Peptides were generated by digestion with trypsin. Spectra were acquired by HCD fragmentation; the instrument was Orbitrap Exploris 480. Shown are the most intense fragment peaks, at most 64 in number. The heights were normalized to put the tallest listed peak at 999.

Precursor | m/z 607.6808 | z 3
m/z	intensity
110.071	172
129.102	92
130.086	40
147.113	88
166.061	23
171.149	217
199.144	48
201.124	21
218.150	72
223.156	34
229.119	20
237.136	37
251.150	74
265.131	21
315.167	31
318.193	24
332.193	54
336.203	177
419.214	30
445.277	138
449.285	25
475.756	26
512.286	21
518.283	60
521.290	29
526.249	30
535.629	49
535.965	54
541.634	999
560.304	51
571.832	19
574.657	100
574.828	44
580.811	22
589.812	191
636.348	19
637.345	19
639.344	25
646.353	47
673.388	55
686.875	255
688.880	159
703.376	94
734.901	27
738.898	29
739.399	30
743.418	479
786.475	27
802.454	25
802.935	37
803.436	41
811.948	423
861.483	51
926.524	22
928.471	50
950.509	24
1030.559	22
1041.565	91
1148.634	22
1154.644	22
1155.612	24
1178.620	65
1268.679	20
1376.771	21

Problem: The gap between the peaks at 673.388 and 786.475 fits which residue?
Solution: A gap of 113.087 fits leucine or isoleucine (L/I), residue mass 113.084.

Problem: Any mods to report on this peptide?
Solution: No, none.

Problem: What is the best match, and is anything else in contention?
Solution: VVHLTEREAIIDINAK
P(correct): 99%
Alternative assignments: none close

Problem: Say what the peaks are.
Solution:
ion	m/z
immonium H	110.071
y1-H2O	129.102
y1-NH3	130.086
y1	147.113
a2	171.149
b2	199.144
y2-NH3	201.124
y2	218.150
int. HL-CO	223.156
int. ID	229.119
int. VH	237.136
int. HL	251.150
y3-NH3	315.167
b3-H2O	318.193
y3	332.193
b3	336.203
y4	445.277
b4	449.285
b9²⁺	518.283
y14³⁺	541.634
y5	560.304
y10²⁺	571.832
y15³⁺	574.657
b10²⁺	574.828
y11²⁺	636.348
y6	673.388
y12²⁺	686.875
b12²⁺	688.880
y13-NH3²⁺	734.901
y13²⁺	743.418
y7	786.475
y14-H2O²⁺	802.935
y14-NH3²⁺	803.436
y14²⁺	811.948
y15²⁺	861.483
b10	1148.634